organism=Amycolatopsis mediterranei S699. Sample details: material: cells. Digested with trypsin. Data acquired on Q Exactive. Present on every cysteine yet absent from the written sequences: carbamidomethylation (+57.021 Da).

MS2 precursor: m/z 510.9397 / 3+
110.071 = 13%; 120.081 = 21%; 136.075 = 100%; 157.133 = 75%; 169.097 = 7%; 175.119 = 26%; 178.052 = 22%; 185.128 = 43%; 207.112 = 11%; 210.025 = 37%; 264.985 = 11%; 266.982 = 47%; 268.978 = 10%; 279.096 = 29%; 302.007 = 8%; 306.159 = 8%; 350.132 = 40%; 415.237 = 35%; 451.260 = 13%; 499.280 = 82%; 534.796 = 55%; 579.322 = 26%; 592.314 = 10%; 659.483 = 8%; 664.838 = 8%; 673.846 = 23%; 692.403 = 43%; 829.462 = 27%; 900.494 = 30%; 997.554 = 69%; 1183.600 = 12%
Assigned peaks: y_1 +R = 175.12, y_3 +YL = 451.26, y_4 +Q = 579.32, y_5 +L = 692.40, y_6 +H = 829.46, y_6 2+ = 415.24, y_7 +A = 900.49, y_8 +P = 997.55, y_8 2+ = 499.28, y_9 2+ +A = 534.80, y_10 +D = 1183.60, y_10 2+ = 592.31, y_11 2+ +Y = 673.85, b_2 +IA = 185.13, y_11-H2O 2+ = 664.84, a_2 = 157.13, internal-AP = 169.10, internal-YD = 279.10, internal-AYD = 350.13, imm(H) = 110.07, imm(Y) = 136.08
Suggested sequence: IAYDAPAHLQYLR (prob. 99%)
Modifications: none
Calculated mass: 1529.7991 Da
Precursor mass error: -1.2 ppm
Matched intensity: 81%
Bond coverage: 10 of 12
Observed mass: 1529.797 Da
Order not fixed by the main ion series: I1-A2, Y11-L12